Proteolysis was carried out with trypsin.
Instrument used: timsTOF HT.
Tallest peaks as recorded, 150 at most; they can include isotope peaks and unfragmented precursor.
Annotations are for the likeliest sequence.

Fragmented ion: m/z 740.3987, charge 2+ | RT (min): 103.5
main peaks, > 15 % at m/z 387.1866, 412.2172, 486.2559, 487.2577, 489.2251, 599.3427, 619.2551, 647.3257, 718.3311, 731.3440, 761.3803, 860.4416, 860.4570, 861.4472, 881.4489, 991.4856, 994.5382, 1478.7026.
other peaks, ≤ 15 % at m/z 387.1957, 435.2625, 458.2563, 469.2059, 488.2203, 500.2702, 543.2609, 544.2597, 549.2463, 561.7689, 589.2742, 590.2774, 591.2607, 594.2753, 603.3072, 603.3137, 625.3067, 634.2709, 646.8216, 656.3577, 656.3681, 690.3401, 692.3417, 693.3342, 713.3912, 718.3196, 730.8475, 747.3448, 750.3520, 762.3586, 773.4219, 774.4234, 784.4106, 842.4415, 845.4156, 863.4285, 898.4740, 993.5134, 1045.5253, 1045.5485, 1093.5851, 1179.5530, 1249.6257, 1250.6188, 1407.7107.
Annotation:
y4+: 435.26
y9+: 881.45
y10+ +I: 994.54
y11+ +V: 1093.59
b4+: 387.19
b5+ +V: 486.26
b6+ +I: 599.34
b7+ +G: 656.36
b8+ +G: 713.39
b9+ +A: 784.41
b10+ +N: 898.47
b11+ +F: 1045.53
b13+ +FG: 1249.63
b5+ iso1: 487.26
b13+ iso1: 1250.62
Top hit: ASEVVIGGANFFGVL [very strong, 99%]
Elemental formula: C69H106N16O20
Precursor error: +4.0 ppm
Intensity explained: 27%
Cleavages seen: 9 of 14
Protein: Virion protein (A0A6M4B7P5)
Neutral mass: 1478.783 Da